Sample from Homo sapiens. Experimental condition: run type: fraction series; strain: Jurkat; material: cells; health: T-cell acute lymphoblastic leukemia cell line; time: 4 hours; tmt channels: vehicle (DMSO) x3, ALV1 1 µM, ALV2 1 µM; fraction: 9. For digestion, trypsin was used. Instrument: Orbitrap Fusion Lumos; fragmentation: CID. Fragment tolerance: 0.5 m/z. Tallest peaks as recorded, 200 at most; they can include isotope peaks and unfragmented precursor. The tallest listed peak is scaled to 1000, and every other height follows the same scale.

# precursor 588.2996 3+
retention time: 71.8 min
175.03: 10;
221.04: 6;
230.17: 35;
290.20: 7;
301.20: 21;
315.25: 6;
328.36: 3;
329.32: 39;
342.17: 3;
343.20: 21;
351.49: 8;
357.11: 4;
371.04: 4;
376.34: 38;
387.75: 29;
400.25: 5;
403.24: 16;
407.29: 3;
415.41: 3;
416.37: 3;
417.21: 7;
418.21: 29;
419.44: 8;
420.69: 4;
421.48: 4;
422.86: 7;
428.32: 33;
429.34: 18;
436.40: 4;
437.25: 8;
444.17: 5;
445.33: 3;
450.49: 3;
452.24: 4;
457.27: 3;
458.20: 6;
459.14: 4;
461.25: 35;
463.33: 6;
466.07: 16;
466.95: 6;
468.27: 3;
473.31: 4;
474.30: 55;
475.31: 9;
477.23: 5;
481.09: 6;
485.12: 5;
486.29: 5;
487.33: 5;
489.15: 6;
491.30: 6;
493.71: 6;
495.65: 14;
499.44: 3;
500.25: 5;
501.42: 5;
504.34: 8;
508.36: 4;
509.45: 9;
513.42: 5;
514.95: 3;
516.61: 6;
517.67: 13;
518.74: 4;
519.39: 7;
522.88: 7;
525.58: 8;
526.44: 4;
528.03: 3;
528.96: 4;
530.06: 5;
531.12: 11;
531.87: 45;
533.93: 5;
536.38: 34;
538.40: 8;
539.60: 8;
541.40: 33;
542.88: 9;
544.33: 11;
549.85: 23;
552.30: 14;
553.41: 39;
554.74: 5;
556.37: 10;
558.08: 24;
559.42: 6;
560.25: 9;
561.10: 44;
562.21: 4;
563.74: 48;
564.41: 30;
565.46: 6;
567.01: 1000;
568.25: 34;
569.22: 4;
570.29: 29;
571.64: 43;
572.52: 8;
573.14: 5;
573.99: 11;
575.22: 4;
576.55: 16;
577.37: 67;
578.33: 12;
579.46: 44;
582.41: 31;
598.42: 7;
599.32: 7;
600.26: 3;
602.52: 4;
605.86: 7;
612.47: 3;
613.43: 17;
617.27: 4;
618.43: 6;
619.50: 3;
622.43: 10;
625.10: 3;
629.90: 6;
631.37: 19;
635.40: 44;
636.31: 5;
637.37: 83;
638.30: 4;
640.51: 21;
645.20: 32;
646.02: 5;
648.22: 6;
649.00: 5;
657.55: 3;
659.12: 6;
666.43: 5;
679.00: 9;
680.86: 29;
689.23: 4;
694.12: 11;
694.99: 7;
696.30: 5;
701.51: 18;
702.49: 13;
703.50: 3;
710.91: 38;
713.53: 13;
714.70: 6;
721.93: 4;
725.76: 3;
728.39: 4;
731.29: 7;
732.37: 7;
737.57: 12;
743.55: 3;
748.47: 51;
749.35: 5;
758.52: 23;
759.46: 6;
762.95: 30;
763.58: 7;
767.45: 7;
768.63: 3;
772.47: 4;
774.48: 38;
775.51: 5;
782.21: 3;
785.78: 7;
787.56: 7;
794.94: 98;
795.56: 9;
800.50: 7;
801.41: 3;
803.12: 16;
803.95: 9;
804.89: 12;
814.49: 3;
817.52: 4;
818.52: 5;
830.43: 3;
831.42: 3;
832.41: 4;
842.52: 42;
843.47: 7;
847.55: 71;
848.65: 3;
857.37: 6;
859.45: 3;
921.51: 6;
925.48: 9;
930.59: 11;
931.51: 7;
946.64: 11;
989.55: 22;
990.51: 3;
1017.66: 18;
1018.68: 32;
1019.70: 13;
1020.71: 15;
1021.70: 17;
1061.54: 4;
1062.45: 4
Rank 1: (tmt)-LPLC(cam)EM(ox)HYALDR, 0.99
Modified residues: a TMT 6/10/11-plex tag on the N-terminus, carbamidomethylation on C4 and oxidation on M6
Chemical formula: C74[13C]4H124N19[15N]O22S2
Calculated mass: 1761.8745 Da
Precursor error: +1.4 ppm
Share of listed intensity explained: 17%
Bonds covered: 8 of 11
Protein: Probable helicase with zinc finger domain (HELZ, P42694)
Residues: 598-609
Protein's organism: Homo sapiens
Residues the ladder does not order: P2-L3, C4-E5, L10-D11
Marked peaks: b1 = 343.20; y6^2 = 387.75; y7^2 = 461.25; y4 = 474.30; y4 M+1 = 475.31; b3 = 553.41; b7^2 = 563.74; y5 = 637.37; y5 M+1 = 638.30; b9^2 = 680.86; y11^2 = 710.91; y6 = 774.48; y6 M+1 = 775.51; b11^2 = 794.94; b5 = 842.52; b5 M+1 = 843.47; b6 = 989.55; b6 M+1 = 990.51